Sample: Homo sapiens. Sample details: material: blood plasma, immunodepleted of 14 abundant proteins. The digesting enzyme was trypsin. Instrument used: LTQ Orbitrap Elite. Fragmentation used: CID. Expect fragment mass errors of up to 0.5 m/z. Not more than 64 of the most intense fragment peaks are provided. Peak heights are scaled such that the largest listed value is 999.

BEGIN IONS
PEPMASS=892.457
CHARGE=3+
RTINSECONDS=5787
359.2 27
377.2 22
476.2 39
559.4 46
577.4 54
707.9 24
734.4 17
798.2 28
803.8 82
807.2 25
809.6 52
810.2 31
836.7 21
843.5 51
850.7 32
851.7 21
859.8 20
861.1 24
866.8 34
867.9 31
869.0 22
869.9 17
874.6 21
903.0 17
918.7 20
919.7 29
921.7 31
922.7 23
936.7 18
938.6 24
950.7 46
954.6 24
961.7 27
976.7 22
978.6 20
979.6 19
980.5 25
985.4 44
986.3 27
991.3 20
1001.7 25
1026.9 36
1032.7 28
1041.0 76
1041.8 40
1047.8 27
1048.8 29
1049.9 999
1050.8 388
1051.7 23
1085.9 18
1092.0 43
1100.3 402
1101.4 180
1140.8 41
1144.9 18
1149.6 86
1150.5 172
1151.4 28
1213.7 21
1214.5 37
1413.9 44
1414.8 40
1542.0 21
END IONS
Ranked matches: {"FTQVTPTSLSAQWTPPN(-nh3)VQLTGYR": "doubtful", "FTQVTPTSLSAQWTPPNVQ(-nh3)LTGYR": "doubtful", "FTQVTPTSLSAQ(-nh3)WTPPNVQLTGYR": "doubtful"}
Ions assigned (best match):
| m/z | ion |
|---|---|
| 707.9 | y12++ |
| 1001.7 | y18++ |
| 1049.9 | y19++ |
| 1100.3 | y20++ |
| 1150.5 | y21++ |
| 476.2 | b4 |
| 577.4 | b5 |
| 359.2 | b3-H2O |
| 559.4 | b5-H2O |